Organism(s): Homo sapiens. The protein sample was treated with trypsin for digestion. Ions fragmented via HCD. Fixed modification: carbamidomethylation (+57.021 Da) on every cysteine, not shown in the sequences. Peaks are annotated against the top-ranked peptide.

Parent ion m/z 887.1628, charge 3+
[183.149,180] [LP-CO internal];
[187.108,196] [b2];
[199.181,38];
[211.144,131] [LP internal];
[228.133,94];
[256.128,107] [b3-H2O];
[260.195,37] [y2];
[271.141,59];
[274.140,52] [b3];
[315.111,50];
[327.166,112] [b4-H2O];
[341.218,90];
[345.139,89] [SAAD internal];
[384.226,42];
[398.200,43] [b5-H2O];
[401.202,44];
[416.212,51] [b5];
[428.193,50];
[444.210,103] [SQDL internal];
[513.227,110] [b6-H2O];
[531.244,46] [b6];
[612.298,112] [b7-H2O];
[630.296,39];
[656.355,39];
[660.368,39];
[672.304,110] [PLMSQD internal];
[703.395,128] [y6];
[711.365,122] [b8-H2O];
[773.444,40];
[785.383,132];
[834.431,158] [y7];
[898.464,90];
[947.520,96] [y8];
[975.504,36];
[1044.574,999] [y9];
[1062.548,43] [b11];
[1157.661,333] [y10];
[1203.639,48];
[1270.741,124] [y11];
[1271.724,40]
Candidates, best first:
#1 SVSAADVVLYGVN(deam)LILPLMSQDLLK | 65%
#2 SVSAADVVLYGVNLILPLMSQDLLK isolated at M+1 | 30%
A deamidated peptide is hard to tell from a heavier isotope of the unmodified one.
From protein: Exportin-4 (XPO4, Q9C0E2)